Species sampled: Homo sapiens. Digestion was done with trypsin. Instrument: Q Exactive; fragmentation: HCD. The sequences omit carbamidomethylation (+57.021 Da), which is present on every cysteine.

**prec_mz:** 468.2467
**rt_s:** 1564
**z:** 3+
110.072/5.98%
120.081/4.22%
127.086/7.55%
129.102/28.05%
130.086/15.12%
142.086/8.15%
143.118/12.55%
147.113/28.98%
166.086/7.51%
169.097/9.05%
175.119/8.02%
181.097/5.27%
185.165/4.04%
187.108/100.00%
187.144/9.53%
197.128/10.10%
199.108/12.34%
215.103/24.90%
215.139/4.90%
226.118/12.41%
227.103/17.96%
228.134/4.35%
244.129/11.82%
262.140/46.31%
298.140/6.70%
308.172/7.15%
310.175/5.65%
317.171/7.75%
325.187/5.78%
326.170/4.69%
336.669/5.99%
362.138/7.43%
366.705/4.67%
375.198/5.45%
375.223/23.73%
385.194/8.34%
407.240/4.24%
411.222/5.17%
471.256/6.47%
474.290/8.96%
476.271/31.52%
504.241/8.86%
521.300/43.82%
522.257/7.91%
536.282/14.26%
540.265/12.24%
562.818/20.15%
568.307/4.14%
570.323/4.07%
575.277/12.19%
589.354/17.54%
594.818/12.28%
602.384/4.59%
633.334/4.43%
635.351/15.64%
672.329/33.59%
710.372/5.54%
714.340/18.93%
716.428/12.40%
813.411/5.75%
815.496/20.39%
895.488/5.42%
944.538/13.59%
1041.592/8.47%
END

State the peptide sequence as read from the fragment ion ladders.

Precursor at m/z 468.2467 and 3+, hence neutral mass 1401.718 Da.

From the C-terminus, the y series, with water plus one proton (19.018) as its origin:
y1 147.113: +128.095 = K
y2 262.140: +115.027 = D
y3 375.223: +113.083 = L/I
y4 474.290: +99.067 = V
y5 602.384: +128.094 = K
y6 716.428: +114.044 = N
y7 815.496: +99.068 = V
y8 944.538: +129.042 = E
y9 1041.592: +97.054 = P
Gap between the last y ion and the whole peptide (MH+): 361.13 = a gap (residues unknown)

b series | from N-terminus | start H+ (1.007):
b2 215.103: +214.096 = tentatively D + V, order unknown
b3 362.138: +147.035 = M(+15.99)

Together the steps give {214.096}M(ox)PEVNKVLDK, with each open stretch written as its mass. Read L as L or I.

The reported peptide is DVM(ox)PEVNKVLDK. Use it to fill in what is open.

214.096 = DV (calculated 214.095)
Total: 1401.717 Da calculated, 1401.718 Da from the precursor.

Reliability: near certain, 99%
Ion assignments: 129.102 (y1-H2O) | 130.086 (y1-NH3) | 147.113 (y1) | 187.108 (a2) | 199.108 (internal PE-CO) | 215.103 (b2) | 227.103 (internal PE) | 244.129 (y2-H2O) | 262.140 (y2) | 298.140 (b3-CH4SO) | 326.170 (internal PEV) | 362.138 (b3) | 375.223 (y3) | 471.256 (internal EVNK) | 474.290 (y4) | 521.300 (y9 2+) | 562.818 (y10-CH4SO 2+) | 568.307 (internal PEVNK) | 594.818 (y10 2+) | 602.384 (y5) | 635.351 (y11-H2O 2+) | 716.428 (y6) | 815.496 (y7) | 944.538 (y8) | 1041.592 (y9)
Looks chimeric with: GIHVEVPPAEAER, 3+, precursor 468.58. Ions: 175.119 (y1) | 308.172 (b3) | 375.198 (y3) | 407.240 (b4) | 504.241 (y4) | 536.282 (b5) | 575.277 (y5) | 672.329 (y6)